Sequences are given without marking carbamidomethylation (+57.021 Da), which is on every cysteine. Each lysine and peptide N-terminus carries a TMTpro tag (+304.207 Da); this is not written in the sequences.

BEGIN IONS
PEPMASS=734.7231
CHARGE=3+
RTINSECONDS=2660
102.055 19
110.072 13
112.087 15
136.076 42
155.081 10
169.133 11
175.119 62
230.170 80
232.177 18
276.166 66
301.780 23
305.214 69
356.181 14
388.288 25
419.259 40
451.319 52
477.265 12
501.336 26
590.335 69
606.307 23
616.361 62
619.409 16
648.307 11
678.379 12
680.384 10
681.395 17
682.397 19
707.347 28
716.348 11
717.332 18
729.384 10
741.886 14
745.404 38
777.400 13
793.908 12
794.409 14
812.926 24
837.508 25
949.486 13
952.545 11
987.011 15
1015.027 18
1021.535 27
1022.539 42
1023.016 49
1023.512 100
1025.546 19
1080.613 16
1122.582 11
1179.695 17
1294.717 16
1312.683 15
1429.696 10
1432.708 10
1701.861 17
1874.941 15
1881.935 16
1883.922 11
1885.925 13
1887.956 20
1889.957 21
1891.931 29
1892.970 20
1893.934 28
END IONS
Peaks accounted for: 175.119: y(1), 276.166: y(2), 837.508: y(4), 419.259: y(4) 2+, 952.545: y(5), 1080.613: y(6), 590.335: y(7) 2+, 1294.717: y(8), 729.384: y(9) 2+, 793.908: y(10) 2+, 501.336: b(2), 616.361: b(3), 745.404: b(4), 1023.512: b(6), 1122.582: b(7), 102.055: E immonium, 112.087: R-NH3 immonium, 136.076: Y immonium, 305.214: intact tag, 794.409: y(10) 2+ M+1
Putative IDs: {"PVDEYDVQDKETR": 0.99}
Mods: only the fixed ones
Mass error: +0.6 ppm
Share of listed intensity explained: 45%
Bond coverage: 10 of 12
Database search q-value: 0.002
Observed mass: 2201.147 Da
Cleavage: one end was not made by the enzyme

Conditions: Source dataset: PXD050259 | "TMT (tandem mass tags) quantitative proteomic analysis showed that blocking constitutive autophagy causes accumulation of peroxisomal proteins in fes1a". The sample derives from Arabidopsis thaliana. The study asks how autophagy contributes to acquired thermotolerance in Arabidopsis lacking the HSP70 co-chaperone FES1a. atg7 and atg7 fes1a seedlings were heat-acclimated, exposed to lethal heat stress and allowed to recover for 24 h, with unstressed seedlings as controls, in three biological replicates. Proteomes were compared by TMT quantitative proteomics. Nine-day-old seedlings were lysed in SDT buffer, digested with trypsin by FASP, and 100 µg peptides per sample were TMT-labelled. The pooled peptides were fractionated and analysed by LC-MS/MS on a Q Exactive HF. Conditions of this sample: material: seedlings; medium: MS solid medium. Proteolytic enzyme: trypsin. Note that the data were acquired on Q Exactive HF with HCD fragmentation.